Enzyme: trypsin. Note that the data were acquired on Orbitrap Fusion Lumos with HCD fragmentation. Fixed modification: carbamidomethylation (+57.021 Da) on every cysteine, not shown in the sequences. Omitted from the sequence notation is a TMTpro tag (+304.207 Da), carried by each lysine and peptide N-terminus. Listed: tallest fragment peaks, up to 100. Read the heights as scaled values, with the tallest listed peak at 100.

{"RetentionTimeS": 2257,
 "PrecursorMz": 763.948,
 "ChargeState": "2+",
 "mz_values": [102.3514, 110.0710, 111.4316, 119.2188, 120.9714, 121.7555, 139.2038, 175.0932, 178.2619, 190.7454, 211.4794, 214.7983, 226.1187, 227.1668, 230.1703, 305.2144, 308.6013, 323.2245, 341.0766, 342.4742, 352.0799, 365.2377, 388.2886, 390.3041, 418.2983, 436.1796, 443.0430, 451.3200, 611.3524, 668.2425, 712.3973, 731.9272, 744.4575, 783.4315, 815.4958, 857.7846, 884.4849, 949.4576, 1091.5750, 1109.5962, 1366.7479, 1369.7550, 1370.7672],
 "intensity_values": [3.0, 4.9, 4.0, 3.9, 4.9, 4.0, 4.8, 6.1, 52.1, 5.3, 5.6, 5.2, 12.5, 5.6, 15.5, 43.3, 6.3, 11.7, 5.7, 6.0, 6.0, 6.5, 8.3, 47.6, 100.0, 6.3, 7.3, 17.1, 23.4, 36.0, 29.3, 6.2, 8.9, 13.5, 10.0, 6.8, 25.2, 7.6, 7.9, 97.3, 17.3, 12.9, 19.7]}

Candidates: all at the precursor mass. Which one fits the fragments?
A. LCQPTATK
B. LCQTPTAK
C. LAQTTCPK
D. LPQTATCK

D
Compare the matched b and y ions: 3 for A, 3 for B, 3 for C and 9 for D.

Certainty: 0.99
Assignments: b1 = 418.30 | y7 = 1109.60 | a1 = 390.30 | whole tag = 305.21 | y3 = 712.40 | y5 = 884.48 | y2 = 611.35 | y1 = 451.32 | y4 = 783.43 | PQ internal = 226.12 | b5 = 815.50 | b4 = 744.46 | y7-H2O = 1091.58